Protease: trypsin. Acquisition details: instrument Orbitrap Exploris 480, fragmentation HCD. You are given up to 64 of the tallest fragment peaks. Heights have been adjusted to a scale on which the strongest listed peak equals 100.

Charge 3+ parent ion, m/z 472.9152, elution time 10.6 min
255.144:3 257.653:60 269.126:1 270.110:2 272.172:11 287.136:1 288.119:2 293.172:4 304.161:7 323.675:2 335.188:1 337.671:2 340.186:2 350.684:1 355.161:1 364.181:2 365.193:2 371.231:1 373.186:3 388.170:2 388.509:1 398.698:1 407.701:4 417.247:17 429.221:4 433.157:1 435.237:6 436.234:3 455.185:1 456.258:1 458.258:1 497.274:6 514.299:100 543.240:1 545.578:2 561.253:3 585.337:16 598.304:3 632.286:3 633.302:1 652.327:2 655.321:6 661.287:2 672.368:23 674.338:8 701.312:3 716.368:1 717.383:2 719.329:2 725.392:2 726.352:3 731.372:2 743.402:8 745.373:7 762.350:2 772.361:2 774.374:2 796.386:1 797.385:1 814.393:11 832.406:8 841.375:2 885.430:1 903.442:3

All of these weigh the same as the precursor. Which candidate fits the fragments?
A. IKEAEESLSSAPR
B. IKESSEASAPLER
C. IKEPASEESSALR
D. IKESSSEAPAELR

Choice B, IKESSEASAPLER. Matches among the b and y ions: 5 for A, 17 for B, 2 for C and 7 for D.

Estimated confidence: 99%
Marked peaks: 257.65 = y4^2+; 270.11 = int. SEA-18; 287.14 = y2-17; 288.12 = int. SEA; 293.17 = y5^2+; 304.16 = y2; 337.67 = b6^2+; 340.19 = int. PLE; 364.18 = b7-18^2+; 371.23 = b3; 373.19 = b7^2+; 407.70 = b8-18^2+; 417.25 = y3; 433.16 = int. ESSE; 458.26 = b4; 497.27 = y4-17; 514.30 = y4; 585.34 = y5; 652.33 = y12^2+; 672.37 = y6; 674.34 = b6; 717.38 = a7; 725.39 = y7-18; 743.40 = y7; 745.37 = b7; 814.39 = b8-18; 832.41 = b8; 885.43 = b9-18; 903.44 = b9